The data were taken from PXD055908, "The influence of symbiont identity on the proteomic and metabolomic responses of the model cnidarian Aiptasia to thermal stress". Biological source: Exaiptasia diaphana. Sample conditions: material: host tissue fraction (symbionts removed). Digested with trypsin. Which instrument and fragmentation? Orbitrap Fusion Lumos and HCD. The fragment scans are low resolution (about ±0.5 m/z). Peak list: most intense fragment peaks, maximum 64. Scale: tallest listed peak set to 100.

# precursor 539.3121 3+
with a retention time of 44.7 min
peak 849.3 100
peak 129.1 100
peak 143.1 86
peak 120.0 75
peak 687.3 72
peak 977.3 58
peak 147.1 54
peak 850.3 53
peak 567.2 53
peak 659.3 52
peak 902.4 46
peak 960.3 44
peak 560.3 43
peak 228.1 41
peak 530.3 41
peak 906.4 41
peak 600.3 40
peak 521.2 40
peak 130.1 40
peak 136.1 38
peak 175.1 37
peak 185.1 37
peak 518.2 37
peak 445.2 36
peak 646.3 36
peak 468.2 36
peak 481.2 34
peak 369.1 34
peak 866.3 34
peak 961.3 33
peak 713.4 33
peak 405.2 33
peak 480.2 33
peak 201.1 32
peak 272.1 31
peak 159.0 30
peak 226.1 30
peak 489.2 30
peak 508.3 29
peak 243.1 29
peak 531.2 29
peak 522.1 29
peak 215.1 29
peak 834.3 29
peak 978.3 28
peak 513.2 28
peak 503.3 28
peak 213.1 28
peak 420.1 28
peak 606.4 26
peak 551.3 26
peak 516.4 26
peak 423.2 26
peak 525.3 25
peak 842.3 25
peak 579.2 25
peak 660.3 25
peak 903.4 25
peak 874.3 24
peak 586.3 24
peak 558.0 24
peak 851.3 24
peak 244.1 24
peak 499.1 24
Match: KNPQVFGSVVDGLKK
ID confidence: almost certain, 99%
Formula: C73H122N20O21
Calculated monoisotopic mass: 1614.9093 Da
Mass error: +3.2 ppm
Share of listed intensity explained: 28%
Cleavages seen: 9 of 14
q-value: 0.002
Interpreted peaks:
ion	m/z
F immonium	120.0
y13++	687.3
y1	147.1
b5	567.2
y6	659.3
y9	902.4
y5	560.3
y4	445.2
b4	468.2
b2	243.1
a2	215.1
y10-H2O++	516.4
y8++	423.2
y10++	525.3
y6 isotope	660.3
y9 isotope	903.4
b11++	586.3